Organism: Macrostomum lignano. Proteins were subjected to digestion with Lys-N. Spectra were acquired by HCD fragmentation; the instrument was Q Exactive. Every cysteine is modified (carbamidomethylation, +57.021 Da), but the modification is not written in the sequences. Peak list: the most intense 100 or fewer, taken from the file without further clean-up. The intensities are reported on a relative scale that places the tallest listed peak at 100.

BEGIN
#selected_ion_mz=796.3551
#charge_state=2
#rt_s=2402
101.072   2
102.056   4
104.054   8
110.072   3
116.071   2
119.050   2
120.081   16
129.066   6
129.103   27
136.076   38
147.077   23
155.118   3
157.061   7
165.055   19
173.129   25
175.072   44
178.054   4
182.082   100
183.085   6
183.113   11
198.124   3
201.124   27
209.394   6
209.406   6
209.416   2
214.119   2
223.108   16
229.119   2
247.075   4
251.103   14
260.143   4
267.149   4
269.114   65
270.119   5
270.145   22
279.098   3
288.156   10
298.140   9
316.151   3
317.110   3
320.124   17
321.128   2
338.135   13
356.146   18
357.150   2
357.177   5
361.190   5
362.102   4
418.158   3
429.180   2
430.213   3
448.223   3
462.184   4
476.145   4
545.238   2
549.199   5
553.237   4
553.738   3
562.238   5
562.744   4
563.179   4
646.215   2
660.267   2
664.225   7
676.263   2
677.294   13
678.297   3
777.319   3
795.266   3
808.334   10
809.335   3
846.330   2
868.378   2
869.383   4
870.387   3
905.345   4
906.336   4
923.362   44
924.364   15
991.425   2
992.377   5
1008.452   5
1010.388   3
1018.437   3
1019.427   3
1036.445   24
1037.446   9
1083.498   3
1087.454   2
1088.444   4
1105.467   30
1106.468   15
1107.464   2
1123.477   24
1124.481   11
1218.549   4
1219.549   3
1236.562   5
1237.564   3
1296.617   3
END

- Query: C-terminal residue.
  Y (tyrosine).

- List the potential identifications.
  KMTSNDMDISISSY 0.99

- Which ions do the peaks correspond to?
  * 104.054 = M immonium
* 136.076 = Y immonium
* 147.077 = int SS-CO
* 157.061 = int SS-H2O
* 173.129 = int IS-CO
* 175.072 = int SS
* 182.082 = y1+
* 183.085 = y1+ iso1
* 183.113 = int IS-H2O
* 201.124 = int IS
* 229.119 = int DI
* 247.075 = int DM
* 251.103 = y2-H2O+
* 260.143 = b2+
* 269.114 = y2+
* 270.119 = y2+ iso1
* 270.145 = int SIS-H2O
* 288.156 = int SIS
* 298.140 = int DIS-H2O
* 316.151 = int DIS
* 317.110 = int SND
* 338.135 = y3-H2O+
* 356.146 = y3+
* 357.150 = y3+ iso1
* 361.190 = b3+
* 362.102 = int DMD
* 418.158 = int TSND
* 430.213 = b4-H2O+
* 448.223 = b4+
* 462.184 = b8++
* 476.145 = int NDMD
* 545.238 = b5-NH3+
* 553.237 = b10-H2O++
* 553.738 = b10-H2O++ iso1
* 562.238 = b10++
* 562.744 = b10++ iso1
* 660.267 = b6-NH3+
* 677.294 = b6+
* 678.297 = b6+ iso1
* 808.334 = b7+
* 809.335 = b7+ iso1
* 905.345 = b8-H2O+
* 906.336 = b8-NH3+
* 923.362 = b8+
* 924.364 = b8+ iso1
* 1008.452 = a9+
* 1018.437 = b9-H2O+
* 1019.427 = b9-NH3+
* 1036.445 = b9+
* 1037.446 = b9+ iso1
* 1105.467 = b10-H2O+
* 1106.468 = b10-H2O+ iso1
* 1107.464 = b10-H2O+ iso2
* 1123.477 = b10+
* 1124.481 = b10+ iso1
* 1218.549 = b11-H2O+
* 1219.549 = b11-H2O+ iso1
* 1236.562 = b11+
* 1237.564 = b11+ iso1

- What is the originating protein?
  Tubulin polymerization-promoting protein family member 3 (A0A1I8GFU7), residues 447 to 460 (not unique: other genes encoding it, 3).

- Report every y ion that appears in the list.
  y1, y2 and y3.